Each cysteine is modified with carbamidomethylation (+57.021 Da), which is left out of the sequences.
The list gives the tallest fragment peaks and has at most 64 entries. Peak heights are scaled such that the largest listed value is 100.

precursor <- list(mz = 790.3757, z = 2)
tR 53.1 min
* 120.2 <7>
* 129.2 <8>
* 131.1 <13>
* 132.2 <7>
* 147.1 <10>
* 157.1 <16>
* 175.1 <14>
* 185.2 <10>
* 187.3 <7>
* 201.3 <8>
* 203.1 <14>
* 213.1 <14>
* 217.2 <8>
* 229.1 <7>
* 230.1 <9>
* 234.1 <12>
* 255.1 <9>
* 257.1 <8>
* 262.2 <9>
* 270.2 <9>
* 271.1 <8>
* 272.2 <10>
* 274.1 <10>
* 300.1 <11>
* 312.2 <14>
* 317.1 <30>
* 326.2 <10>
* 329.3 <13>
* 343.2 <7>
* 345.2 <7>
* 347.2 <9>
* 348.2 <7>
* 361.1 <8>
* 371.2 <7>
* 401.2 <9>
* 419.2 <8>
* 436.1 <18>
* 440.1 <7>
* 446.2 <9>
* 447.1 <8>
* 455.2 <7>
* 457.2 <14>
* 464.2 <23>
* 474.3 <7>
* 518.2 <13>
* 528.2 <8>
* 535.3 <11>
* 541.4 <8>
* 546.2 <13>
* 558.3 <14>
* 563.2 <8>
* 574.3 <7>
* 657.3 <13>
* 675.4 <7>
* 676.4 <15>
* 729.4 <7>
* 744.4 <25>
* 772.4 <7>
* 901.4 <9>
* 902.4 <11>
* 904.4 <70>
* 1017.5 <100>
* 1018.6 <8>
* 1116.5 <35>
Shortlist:
#1 SDNFVICSVTGAGPR, 0.99
Chemical formula: C66H106N20O23S | Calculated mass: 1578.7460 Da | Error: -5.8 ppm | Explained intensity: 63% | Protein match: Biorientation of chromosomes in cell division protein 1-like 1 (BOD1L1, Q8NFC6) | Protein positions: 1736-1750 | Observed mass: 1578.737 Da
Interpreted peaks: y10 at 1017.5, y9 at 904.4, y11 at 1116.5, b3 at 317.1, y8 at 744.4, b4 at 464.2, a4 at 436.1, y1-H2O at 157.1, b6 at 676.4, y1 at 175.1, y6 at 558.3, y3-NH3 at 312.2, b2 at 203.1, y5 at 457.2, y7 at 657.3, y3 or y7²⁺ at 329.3, b5-NH3 at 546.2, b3-NH3 at 300.1, a5 at 535.3, y2 at 272.2, y2-NH3 at 255.1, b4-H2O at 446.2, y10 13C at 1018.6, b5 at 563.2, y6-NH3 at 541.4, F immonium at 120.2, y5-NH3 at 440.1

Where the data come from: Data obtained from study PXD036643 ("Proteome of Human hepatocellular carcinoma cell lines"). Sample: Homo sapiens. The peptides come from proteins digested with trypsin. Instrument: Q Exactive HF, HCD. Fragments were measured at unit resolution, so match them within 0.5 m/z.